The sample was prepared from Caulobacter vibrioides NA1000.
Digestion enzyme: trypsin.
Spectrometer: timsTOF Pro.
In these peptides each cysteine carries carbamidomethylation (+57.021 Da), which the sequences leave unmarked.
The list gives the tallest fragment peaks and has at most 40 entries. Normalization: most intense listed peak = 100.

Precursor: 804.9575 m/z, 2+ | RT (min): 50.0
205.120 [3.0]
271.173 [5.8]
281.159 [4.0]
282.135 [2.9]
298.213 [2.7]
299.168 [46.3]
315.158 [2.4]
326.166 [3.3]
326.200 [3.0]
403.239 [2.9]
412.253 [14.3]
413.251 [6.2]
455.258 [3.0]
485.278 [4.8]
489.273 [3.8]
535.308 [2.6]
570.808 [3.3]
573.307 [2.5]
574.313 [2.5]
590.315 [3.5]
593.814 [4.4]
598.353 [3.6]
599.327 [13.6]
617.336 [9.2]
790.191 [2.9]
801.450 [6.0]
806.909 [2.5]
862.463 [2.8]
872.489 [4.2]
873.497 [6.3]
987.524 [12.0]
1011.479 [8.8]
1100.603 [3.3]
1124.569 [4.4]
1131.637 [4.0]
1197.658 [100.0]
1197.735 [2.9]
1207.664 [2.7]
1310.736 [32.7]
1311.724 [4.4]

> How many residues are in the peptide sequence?
The peptide is 15 residues long.

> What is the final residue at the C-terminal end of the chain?
R (arginine).

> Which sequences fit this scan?
NAILPIDAAIQSNLR
Chance of being right: 0.99

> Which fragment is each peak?
y11 (1197.658), b3 (299.168), y12 (1310.736), b4 (412.253), y11++ (599.327), y9 (987.524), y5 (617.336), y7 (801.450), a3 (271.173), y8 (872.489), b3-H2O (281.159), y4 (489.273), y11-H2O++ (590.315), y10 (1100.603), b9-NH3 (862.463), b12 (1207.664), AIL internal (298.213)

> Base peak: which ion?
m/z 1197.658 is y11: the last 11 residues (PIDAAIQSNLR), charge 1+.